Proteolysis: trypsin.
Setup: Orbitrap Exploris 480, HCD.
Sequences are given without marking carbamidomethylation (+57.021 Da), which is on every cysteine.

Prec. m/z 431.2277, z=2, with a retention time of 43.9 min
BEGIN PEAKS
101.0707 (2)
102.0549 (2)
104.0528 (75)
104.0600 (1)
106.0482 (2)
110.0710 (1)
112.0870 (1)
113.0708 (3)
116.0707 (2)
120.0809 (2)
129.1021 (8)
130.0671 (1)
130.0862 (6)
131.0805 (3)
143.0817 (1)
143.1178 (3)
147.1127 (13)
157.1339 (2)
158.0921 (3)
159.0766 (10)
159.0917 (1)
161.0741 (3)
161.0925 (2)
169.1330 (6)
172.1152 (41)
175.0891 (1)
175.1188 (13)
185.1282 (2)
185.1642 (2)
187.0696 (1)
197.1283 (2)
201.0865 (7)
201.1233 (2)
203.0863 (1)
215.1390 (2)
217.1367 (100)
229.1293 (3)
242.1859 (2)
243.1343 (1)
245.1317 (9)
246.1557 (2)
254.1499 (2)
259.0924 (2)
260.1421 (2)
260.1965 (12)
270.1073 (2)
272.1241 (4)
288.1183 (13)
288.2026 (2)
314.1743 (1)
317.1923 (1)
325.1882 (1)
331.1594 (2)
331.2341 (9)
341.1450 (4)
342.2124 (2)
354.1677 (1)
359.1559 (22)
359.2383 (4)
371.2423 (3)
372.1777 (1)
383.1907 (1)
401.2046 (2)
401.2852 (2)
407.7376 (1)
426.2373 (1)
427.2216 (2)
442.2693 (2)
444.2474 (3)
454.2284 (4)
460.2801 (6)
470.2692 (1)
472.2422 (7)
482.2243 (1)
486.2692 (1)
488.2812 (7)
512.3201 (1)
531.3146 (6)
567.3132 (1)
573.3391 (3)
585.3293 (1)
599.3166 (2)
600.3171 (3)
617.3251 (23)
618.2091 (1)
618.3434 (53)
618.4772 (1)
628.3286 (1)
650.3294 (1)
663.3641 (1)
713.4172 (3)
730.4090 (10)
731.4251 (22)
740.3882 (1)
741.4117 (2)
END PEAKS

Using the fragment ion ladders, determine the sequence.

The neutral mass calculated from the precursor m/z 431.2277 and charge 2+ is 860.441 Da.

Start at 19.018 (water plus a proton) and follow the y series from the C-terminus:
y1 175.1188: +156.1010 = R
y2 246.1557: +71.0369 = A
y3 359.2383: +113.0826 = L/I
y4 488.2812: +129.0429 = E
y5 617.3251: +129.0439 = E
y6 730.4090: +113.0839 = L/I
Taking the last y ion from MH+ leaves 131.04 = M

Peptide match MLEELAR; calc. mass 860.443 Da. The mass differences alone cannot distinguish L from I.

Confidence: 99%
Matched peaks:
  102.0549 imm(E)
  104.0528 imm(M)
  112.0870 imm(R-NH3)
  157.1339 int(LA-CO)
  158.0921 y1-NH3
  175.1188 y1
  185.1282 int(LA)
  215.1390 int(LE-CO)
  217.1367 a2
  229.1293 y2-NH3
  243.1343 int(LE)
  245.1317 b2
  246.1557 y2
  259.0924 int(EE)
  342.2124 y3-NH3
  354.1677 int(LEE-H2O)
  359.2383 y3
  372.1777 int(LEE)
  470.2692 y4-H2O
  488.2812 y4
  599.3166 y5-H2O
  617.3251 y5
  730.4090 y6